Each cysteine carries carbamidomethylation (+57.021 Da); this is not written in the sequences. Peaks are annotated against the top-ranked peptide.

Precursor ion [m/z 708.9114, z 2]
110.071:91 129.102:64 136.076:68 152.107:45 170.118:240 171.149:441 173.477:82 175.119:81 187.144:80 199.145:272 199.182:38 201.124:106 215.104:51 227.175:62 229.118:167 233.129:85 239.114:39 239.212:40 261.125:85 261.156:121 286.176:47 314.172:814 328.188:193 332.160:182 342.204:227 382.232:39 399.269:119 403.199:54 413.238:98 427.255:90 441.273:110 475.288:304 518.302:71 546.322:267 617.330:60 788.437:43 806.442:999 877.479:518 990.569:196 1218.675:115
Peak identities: 261.16 [y3] | 475.29 [y4] | 546.32 [y5] | 806.44 [y7] | 877.48 [y8] | 990.57 [y9] | 1218.68 [y11] | 199.15 [b2] | 314.17 [b3] | 427.26 [b4] | 129.10 [y1-H2O] | 171.15 [a2] | 286.18 [a3] | 199.18 [internal-LL-CO] | 201.12 [internal-DL-CO] | 215.10 [internal-VD] | 227.18 [internal-LL] | 229.12 [internal-DL] | 233.13 [internal-PY-CO] | 261.13 [internal-PY] | 328.19 [internal-VDL] | 332.16 [internal-APY] | 342.20 [internal-DLL] | 403.20 [internal-APYA] | 413.24 [internal-DLLA] | 441.27 [internal-VDLL] | 136.08 [imm Y]
Shortlist:
  VVDLLAPYAK[+86.0368]GGK (confidence 90%)
Modifications: hydroxyisobutyrylation on K10 | Explained intensity: 85% | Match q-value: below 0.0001 | Protein match: ATP synthase F(1) complex catalytic subunit beta, mitochondrial (Atp5f1b, P56480) | Organism: Mus musculus | Measured neutral mass: 1415.808 Da

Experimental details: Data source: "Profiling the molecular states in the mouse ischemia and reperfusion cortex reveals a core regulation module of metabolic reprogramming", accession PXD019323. The sample was sourced from Mus musculus. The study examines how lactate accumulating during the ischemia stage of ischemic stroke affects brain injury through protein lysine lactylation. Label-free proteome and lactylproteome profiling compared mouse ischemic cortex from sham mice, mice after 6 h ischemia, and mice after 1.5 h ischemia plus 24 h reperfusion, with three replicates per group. Protein digestion was performed with trypsin. The fragmentation method was HCD, and the measurements were made on Q Exactive Plus.